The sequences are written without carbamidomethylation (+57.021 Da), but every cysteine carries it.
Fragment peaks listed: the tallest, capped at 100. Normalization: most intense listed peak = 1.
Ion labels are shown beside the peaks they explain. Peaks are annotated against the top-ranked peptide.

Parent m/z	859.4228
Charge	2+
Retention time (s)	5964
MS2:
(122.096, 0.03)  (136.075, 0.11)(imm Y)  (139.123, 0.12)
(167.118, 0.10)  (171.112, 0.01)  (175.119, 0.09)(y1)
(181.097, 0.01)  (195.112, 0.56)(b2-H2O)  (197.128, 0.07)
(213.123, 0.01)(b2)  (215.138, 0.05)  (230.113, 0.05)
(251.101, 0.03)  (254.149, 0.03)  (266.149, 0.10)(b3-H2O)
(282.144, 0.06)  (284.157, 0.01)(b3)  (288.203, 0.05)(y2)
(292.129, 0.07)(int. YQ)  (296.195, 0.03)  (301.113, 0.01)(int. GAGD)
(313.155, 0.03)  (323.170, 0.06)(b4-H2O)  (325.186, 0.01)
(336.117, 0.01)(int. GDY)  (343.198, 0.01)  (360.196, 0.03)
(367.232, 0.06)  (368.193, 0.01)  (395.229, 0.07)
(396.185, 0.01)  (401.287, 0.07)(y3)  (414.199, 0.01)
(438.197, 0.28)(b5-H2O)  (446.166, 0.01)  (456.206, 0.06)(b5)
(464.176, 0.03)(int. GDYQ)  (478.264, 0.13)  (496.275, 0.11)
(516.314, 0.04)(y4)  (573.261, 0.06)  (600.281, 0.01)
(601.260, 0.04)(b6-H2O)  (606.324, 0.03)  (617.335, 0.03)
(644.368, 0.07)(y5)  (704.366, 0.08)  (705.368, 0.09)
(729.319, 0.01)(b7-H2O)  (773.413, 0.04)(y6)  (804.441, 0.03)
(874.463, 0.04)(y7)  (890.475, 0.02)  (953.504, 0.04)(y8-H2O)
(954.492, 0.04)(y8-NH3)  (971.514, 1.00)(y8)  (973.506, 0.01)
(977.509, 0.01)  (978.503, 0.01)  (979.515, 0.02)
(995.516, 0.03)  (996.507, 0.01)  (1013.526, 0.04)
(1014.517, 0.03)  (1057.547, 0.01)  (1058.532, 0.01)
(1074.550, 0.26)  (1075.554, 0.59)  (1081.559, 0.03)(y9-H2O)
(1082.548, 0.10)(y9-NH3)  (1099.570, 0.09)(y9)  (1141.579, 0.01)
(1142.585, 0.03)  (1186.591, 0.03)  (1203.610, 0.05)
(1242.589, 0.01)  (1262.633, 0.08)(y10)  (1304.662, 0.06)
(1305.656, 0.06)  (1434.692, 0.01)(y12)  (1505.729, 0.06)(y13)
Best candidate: [Acetyl]-IGAGDYQPTEQDILR
Confidence: 55%
Neutral mass: 1716.831 Da

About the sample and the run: Species: Mus musculus. The study asks whether activated Gαo directly binds effector proteins in the brain. Gαo complexes were immunopurified from mouse brain lysates pretreated with GDP or GTPγS, with control IgG immunoprecipitations as negative controls, in triplicate, and analysed by LC-MS/MS to find proteins enriched with active Gαo. Experimental condition: material: whole brain lysate immunoprecipitate; treatment: anti-Gαo IP, GTPγS; dose: 100 µM nucleotide; extract: gel plug in-gel tryptic digest. Protein cleavage by trypsin. What were the spectra measured on? Q Exactive Plus.